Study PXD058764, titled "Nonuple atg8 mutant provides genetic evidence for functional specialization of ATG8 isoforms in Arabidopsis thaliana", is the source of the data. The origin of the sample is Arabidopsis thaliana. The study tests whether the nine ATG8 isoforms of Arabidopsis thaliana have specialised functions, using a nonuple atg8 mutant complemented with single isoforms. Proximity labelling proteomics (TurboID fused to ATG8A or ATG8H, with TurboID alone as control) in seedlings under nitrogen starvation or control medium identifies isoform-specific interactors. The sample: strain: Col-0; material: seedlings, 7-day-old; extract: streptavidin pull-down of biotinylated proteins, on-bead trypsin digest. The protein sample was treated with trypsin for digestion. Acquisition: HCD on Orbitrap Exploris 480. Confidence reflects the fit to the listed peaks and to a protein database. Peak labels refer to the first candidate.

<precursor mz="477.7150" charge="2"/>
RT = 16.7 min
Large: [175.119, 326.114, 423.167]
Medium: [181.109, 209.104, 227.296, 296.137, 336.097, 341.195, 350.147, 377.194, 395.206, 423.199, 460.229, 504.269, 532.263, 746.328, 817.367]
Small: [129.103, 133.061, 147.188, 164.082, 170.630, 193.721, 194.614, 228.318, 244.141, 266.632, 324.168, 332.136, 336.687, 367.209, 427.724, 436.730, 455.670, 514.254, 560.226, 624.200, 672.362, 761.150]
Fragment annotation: 175.12 (y1 +R), 326.11 (y2 +C[Trioxidation]), 423.17 (y3 +P), 560.23 (y4 +H), 746.33 (y6 +SV), 817.37 (y7 +A), 209.10 (b2 +HA), 296.14 (b3 +S), 395.21 (b4 +V), 532.26 (b5 +H), 377.19 (b4-H2O), 514.25 (b5-H2O), 181.11 (a2), 367.21 (a4), 504.27 (a5), 324.17 (int SVH)
Proposed sequence: HASVHPC[Trioxidation]R (0.85)
Formula: C37H59N15O13S
Mass error: +1.8 ppm
Matched intensity: 75%
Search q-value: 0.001
Observed mass: 953.415 Da
Residues the ladder does not order: none